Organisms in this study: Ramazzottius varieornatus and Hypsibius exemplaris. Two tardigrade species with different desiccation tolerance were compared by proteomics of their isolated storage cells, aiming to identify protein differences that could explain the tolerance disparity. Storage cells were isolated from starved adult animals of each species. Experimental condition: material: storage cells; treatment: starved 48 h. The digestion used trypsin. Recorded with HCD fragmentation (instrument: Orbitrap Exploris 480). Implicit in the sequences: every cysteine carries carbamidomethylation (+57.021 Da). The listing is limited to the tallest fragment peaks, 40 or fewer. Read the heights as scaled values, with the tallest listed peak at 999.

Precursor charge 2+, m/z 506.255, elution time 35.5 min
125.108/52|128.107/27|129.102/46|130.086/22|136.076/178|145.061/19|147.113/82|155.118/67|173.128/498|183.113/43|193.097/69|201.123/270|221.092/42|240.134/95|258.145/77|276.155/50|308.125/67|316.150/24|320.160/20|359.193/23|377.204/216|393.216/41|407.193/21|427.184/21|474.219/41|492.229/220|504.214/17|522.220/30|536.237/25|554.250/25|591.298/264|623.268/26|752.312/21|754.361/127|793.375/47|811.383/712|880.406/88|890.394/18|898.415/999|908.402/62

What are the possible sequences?
LSGYVDTEK
Confidence: 0.99

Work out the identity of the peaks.
147.113 → y(1)
276.155 → y(2)
377.204 → y(3)
492.229 → y(4)
591.298 → y(5)
754.361 → y(6)
811.383 → y(7)
898.415 → y(8)
201.123 → b(2)
258.145 → b(3)
129.102 → y(1)-H2O
130.086 → y(1)-NH3
359.193 → y(3)-H2O
474.219 → y(4)-H2O
793.375 → y(7)-H2O
880.406 → y(8)-H2O
183.113 → b(2)-H2O
240.134 → b(3)-H2O
173.128 → a(2)
145.061 → int. SG
193.097 → int. GY-CO
221.092 → int. GY
308.125 → int. SGY
316.150 → int. VDT
320.160 → int. GYV
407.193 → int. SGYV
136.076 → imm. Y

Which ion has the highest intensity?
m/z 898.415 corresponds to y(8), i.e. the last 8 residues (SGYVDTEK), charge 1+.

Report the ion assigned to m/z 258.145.
m/z 258.145: b(3), the first 3 residues (LSG), charge 1+.